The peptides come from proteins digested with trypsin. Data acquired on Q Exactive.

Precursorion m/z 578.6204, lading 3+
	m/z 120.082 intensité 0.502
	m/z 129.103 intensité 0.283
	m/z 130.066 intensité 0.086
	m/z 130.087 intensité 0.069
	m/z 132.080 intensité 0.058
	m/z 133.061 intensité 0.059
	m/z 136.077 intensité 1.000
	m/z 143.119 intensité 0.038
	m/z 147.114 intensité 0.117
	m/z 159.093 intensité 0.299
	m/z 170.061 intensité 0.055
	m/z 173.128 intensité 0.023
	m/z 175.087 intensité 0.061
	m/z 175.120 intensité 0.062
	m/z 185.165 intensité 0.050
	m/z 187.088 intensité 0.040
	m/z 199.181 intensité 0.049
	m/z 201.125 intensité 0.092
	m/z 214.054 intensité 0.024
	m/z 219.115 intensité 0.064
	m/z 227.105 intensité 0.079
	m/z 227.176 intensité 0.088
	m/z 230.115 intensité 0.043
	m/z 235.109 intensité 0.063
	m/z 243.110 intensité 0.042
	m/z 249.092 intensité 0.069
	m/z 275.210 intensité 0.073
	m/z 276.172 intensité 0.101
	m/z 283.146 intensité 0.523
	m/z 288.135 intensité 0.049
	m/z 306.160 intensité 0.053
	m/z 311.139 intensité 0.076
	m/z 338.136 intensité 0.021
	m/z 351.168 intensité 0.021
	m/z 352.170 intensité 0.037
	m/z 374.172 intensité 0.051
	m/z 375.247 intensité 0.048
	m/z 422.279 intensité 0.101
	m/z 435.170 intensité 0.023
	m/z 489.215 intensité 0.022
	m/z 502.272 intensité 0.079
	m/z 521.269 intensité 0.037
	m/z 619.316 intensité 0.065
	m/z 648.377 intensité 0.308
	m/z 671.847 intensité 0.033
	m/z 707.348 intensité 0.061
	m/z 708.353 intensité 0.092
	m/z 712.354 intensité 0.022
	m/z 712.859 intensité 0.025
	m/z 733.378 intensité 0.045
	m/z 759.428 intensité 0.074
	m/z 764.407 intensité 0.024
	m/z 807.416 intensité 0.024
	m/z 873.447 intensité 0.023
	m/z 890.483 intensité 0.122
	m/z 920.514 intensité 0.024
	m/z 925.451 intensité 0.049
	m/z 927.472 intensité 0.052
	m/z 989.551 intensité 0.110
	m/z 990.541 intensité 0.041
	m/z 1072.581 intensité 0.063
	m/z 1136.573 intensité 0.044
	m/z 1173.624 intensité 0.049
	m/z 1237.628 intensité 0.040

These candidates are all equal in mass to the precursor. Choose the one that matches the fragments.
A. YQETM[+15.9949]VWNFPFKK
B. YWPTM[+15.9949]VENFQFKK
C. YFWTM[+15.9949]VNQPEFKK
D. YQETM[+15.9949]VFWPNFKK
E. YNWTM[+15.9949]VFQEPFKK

The peptide is YFWTM[+15.9949]VNQPEFKK (C). Matching b and y ions: 3 for A, 3 for B, 11 for C, 3 for D and 4 for E.

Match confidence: near certain, 99%
Peak identities: {"147.114": "y1", "275.210": "y2", "422.279": "y3", "648.377": "y5", "890.483": "y7", "989.551": "y8", "1136.573": "y9", "1237.628": "y10", "619.316": "y10^2+", "712.354": "y11^2+", "311.139": "b2", "129.103": "y1-18", "130.087": "y1-17", "873.447": "y7-17", "1072.581": "y9-64", "283.146": "a2", "227.105": "internal-PE", "243.110": "internal-NQ", "249.092": "internal-TM[+15.9949]", "276.172": "internal-FK", "288.135": "internal-WT", "374.172": "internal-PEF", "435.170": "internal-WTM[+15.9949]", "489.215": "internal-M[+15.9949]VNQ", "502.272": "internal-PEFK", "120.082": "imm F", "136.077": "imm Y", "159.093": "imm W", "712.859": "y11^2+ M+1"}